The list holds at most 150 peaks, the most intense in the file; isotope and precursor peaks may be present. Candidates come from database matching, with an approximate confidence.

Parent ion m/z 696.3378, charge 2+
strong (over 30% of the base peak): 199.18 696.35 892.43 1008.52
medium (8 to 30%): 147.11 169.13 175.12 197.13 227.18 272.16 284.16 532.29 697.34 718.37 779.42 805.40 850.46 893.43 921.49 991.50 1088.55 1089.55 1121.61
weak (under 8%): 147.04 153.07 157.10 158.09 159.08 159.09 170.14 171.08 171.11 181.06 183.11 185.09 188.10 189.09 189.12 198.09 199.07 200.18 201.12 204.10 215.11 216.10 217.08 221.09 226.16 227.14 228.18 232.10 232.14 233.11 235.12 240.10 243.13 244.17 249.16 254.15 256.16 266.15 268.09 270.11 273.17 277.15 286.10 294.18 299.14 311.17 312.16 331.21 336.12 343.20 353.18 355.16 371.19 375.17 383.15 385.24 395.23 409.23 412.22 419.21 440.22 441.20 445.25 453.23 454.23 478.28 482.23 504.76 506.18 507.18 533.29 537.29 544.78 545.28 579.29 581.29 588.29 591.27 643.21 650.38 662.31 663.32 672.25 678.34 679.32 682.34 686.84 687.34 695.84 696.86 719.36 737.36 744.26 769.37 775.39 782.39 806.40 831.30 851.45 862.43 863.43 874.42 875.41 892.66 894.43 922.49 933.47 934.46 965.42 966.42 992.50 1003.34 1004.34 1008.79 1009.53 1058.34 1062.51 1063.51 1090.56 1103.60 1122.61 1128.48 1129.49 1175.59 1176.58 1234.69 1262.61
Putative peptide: ESSPVSSWSNVGR
Est. probability: 0.90
Alternatives: n/a
Chemical formula: C58H90N18O22
Calculated monoisotopic mass: 1390.6477 Da
Mass error: +9.6 ppm
Matched intensity: 32%
Taxon: Bombyx mori
Neutral mass: 1390.661 Da
Fragment ions: 158.09 y1-NH3 | 159.09 Imm-W | 175.12 y1 | 189.09 a2 | 199.07 b2-H2O | 215.11 y2-NH3 | 217.08 b2 | 232.14 y2 | 266.15 internal-SPV-H2O | 284.16 internal-SPV | 286.10 b3-H2O | 331.21 y3 | 371.19 internal-SSPV | 445.25 y4 | 482.23 b5-H2O | 532.29 y5 | 533.29 y5 isotope | 544.78 y10^2+ | 545.28 y10^2+ isotope | 579.29 y11-H2O^2+ | 588.29 y11^2+ | 718.37 y6 | 719.36 y6 isotope | 805.40 y7 | 806.40 y7 isotope | 874.42 y8-H2O | 875.41 y8-NH3 | 892.43 y8 | 893.43 y8 isotope | 894.43 y8 2nd isotope | 991.50 y9 | 992.50 y9 isotope | 1088.55 y10 | 1089.55 y10 isotope | 1090.56 y10 2nd isotope | 1175.59 y11 | 1176.58 y11 isotope | 1262.61 y12
Probable second peptide in the scan: SAILSAAELQHPR, 2+, precursor 696.88. Ions: 159.08 b2 | 272.16 b3 | 385.24 b4 | 409.23 y3 | 537.29 y4 | 650.38 y5 | 779.42 y6 | 850.46 y7 | 921.49 y8 | 1008.52 y9 | 1121.61 y10 | 1234.69 y11

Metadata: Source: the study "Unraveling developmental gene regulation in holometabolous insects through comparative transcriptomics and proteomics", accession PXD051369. Sample from Bombyx mori. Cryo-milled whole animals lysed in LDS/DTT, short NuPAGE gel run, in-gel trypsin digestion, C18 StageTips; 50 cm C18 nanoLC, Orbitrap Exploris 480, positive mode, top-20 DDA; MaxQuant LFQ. Sample conditions: material: whole animal; time: egg, freshly laid (white); stage: egg. Enzyme: trypsin. Instrument: Orbitrap Exploris 480; fragmentation: HCD.